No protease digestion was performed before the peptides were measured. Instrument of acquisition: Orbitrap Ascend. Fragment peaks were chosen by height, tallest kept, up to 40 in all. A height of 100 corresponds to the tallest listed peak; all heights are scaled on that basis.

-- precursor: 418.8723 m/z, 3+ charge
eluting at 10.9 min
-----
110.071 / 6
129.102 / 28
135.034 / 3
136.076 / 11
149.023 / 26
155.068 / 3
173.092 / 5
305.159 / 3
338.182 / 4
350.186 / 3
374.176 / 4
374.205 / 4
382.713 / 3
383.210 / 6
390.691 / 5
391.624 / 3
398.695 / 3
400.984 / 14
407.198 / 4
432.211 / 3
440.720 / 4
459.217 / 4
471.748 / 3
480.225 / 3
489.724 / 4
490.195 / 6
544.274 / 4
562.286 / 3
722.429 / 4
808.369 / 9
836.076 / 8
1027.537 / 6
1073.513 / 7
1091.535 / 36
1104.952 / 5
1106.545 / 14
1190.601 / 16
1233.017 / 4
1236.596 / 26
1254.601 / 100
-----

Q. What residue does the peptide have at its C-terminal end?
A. Y = tyrosine.

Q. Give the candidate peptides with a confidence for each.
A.
1. MKDDRRDRY, 0.99

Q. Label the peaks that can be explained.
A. 136.076 [imm Y]; 305.159 [y4^2]; 338.182 [y2]; 374.205 [y5-H2O^2]; 383.210 [y5^2]; 432.211 [y6-NH3^2]; 440.720 [y6^2]; 459.217 [b7^2]; 489.724 [y7-NH3^2]; 490.195 [b4]; 562.286 [y8^2]; 1073.513 [b8]; 1106.545 [y8-NH3]; 1254.601 [p]

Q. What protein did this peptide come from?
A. Probable ATP-dependent RNA helicase DDX5 (DDX5, P17844), residues 489 to 497.

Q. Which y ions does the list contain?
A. y2, y4, y5, y6 and y8.

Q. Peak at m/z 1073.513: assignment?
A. mz=1073.513; ion=b8; description=the first 8 residues (MKDDRRDR), charge 1+

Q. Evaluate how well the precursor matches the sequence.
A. Theory gives m/z 418.8718; the error is then +1.2 ppm.